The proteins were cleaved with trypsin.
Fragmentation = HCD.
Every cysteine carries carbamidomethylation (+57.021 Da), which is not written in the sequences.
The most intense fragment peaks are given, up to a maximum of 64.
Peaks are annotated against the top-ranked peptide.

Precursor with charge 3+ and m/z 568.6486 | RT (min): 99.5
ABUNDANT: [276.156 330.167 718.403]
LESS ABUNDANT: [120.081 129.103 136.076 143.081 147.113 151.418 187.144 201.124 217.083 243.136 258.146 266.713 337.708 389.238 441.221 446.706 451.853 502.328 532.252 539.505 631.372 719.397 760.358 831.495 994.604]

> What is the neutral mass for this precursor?
Subtract 1.00728 from the m/z and multiply the result by 3: 1702.924 Da.

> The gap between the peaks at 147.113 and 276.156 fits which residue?
Observed difference: 129.043. Matching residue: glutamate (E). Residue mass: 129.043.

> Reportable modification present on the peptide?
No, none to report.

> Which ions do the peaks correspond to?
- y1 +K, 147.113
- y2 +E, 276.156
- y3 +I, 389.238
- y4 +I, 502.328
- y5 +E, 631.372
- y6 +S, 718.403
- y7 +L, 831.495
- b2 +AA, 143.081
- b5 +QNF, 532.252
- b7 +ID, 760.358
- y1-H2O, 129.103
- y2-H2O, 258.146
- int(LS), 201.124
- int(SE), 217.083
- int(EI), 243.136
- int(LSE), 330.167
- imm F, 120.081

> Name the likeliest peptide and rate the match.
{"AAQNFIDLLSEIIEK": "99%"}